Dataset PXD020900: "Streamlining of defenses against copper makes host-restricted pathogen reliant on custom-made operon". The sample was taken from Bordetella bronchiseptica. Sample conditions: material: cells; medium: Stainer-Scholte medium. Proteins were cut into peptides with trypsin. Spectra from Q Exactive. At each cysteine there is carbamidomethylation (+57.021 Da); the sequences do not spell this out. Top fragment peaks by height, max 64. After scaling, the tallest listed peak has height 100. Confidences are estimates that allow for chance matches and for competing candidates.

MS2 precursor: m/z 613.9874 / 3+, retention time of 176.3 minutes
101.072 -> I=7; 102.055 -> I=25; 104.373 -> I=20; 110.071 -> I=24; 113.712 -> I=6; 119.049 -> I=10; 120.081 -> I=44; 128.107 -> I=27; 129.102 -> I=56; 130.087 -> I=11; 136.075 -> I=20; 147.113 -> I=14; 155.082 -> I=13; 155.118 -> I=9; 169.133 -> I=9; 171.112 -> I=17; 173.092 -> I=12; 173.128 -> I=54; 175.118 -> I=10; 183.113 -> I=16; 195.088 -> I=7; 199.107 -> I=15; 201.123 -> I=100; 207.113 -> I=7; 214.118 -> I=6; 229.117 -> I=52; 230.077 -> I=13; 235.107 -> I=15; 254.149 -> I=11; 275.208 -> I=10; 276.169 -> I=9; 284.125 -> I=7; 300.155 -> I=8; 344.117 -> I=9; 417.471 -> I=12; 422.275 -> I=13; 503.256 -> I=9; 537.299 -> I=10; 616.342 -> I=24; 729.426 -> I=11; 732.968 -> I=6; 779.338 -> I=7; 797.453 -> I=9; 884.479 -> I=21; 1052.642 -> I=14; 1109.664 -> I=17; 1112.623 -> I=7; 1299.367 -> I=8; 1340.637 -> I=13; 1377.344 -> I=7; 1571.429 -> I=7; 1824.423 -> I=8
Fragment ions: 147.113 y1 +K, 275.208 y2 +K, 422.275 y3 +F, 537.299 y4 +D, 797.453 y6 +FL, 884.479 y7 +S, 229.117 b2 +VE, 300.155 b3 +A, 129.102 y1-H2O, 130.087 y1-NH3, 201.123 a2, 344.117 NDN internal, 102.055 Imm-E, 120.081 Imm-F
Leading candidate: VEATVNDNLSFLDFKK [secure]
PTMs: none
Calculated mass: 1838.9414 Da
Precursor mass error: -0.6 ppm
Cleavages seen: 8 of 15
Precursor neutral mass: 1838.940 Da
Order not fixed by the main ion series: V1-E2, T4-L9, F11-L12
Likely also present: VTPTPVHGPLLLLAQER, 3+, precursor 614.36. Ions: 175.118 y1, 503.256 y4, 616.342 y5, 729.426 y6, 1052.642 y9, 1109.664 y10